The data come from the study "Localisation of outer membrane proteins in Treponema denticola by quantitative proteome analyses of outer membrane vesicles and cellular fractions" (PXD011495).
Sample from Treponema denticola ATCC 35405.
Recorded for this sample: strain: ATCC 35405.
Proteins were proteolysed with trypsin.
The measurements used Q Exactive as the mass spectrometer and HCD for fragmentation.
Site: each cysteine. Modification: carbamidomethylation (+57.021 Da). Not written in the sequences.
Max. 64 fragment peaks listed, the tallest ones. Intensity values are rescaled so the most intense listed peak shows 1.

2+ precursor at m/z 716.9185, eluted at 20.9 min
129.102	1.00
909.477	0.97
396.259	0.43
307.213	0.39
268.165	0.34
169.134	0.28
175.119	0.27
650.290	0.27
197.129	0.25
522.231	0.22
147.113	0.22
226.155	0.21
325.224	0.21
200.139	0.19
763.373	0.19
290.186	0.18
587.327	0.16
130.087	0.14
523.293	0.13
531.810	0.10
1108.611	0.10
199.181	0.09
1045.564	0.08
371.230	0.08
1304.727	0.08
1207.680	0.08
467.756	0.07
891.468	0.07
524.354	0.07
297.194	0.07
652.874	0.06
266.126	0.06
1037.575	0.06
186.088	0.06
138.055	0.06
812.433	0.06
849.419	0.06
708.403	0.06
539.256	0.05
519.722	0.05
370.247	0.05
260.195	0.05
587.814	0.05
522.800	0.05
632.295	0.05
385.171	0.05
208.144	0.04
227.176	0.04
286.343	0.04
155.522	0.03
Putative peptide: KPVAKPGTEHQIK, almost certain
PTMs: none
Formula: C64H109N19O18
Mass error: +1.8 ppm
Intensity explained: 82%
Source protein: Glutamate synthase (NADPH), homotetrameric (gltA, Q73QN6)
Taxon: Treponema denticola
Neutral mass: 1431.822 Da
Stretches of unproven order: G7-H10
Ions assigned: {"y1-H2O+": 129.102, "y8+": 909.477, "b4+": 396.259, "b3-H2O+": 307.213, "internal PVA": 268.165, "internal PV-CO": 169.134, "internal PGTEHQ": 650.290, "internal PV": 197.129, "internal PGTEH": 522.231, "y1+": 147.113, "b2+": 226.155, "b3+": 325.224, "internal AK": 200.139, "b11++": 587.327, "y1-NH3+": 130.087, "b10++": 523.293, "y10+": 1108.611, "b10+": 1045.564, "y3-NH3+": 371.230, "y12+": 1304.727, "y11+": 1207.680, "y8-H2O+": 891.468, "b5+": 524.354, "internal AKP": 297.194, "y12++": 652.874, "internal HQ": 266.126, "y9+": 1037.575, "y7+": 812.433, "parent-NH3++": 708.403, "y3-H2O+": 370.247, "y2+": 260.195, "internal PGTE": 385.171, "b2-H2O+": 208.144}